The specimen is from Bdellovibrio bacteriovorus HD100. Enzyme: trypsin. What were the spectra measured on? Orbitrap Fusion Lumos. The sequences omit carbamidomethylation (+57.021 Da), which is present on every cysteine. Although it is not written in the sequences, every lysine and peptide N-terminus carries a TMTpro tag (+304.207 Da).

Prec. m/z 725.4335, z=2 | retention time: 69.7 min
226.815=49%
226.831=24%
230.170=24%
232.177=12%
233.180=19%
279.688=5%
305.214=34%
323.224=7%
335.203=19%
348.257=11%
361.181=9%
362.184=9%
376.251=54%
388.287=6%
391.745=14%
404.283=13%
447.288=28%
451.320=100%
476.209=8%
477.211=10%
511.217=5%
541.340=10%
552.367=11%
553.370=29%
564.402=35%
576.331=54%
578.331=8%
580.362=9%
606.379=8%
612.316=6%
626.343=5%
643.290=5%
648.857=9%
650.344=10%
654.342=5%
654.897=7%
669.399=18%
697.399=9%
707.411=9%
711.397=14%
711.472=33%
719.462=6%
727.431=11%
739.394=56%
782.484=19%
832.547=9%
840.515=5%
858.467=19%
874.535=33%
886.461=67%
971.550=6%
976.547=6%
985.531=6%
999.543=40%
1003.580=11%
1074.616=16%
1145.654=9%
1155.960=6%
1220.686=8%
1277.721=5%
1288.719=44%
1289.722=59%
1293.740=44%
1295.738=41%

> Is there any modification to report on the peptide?
Negative.

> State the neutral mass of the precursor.
Applying (m/z − 1.00728) × 2 yields 1448.852 Da.

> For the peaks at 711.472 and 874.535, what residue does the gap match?
That is a gap of 163.063, so it matches tyrosine (Y) (residue mass 163.063).

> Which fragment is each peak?
305.214 tag ion
348.257 a1
376.251 b1
447.288 b2
451.320 y1
511.217 internal-AEYF
564.402 y2
576.331 b3
711.397 a4
711.472 y3
739.394 b4
858.467 a5
874.535 y4
886.461 b5
971.550 a6
999.543 b6
1003.580 y5
1074.616 y6

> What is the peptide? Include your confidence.
AAEYFIK
Confidence in the match: 0.99
Could also be: -

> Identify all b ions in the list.
b1, b2, b3, b4, b5 and b6.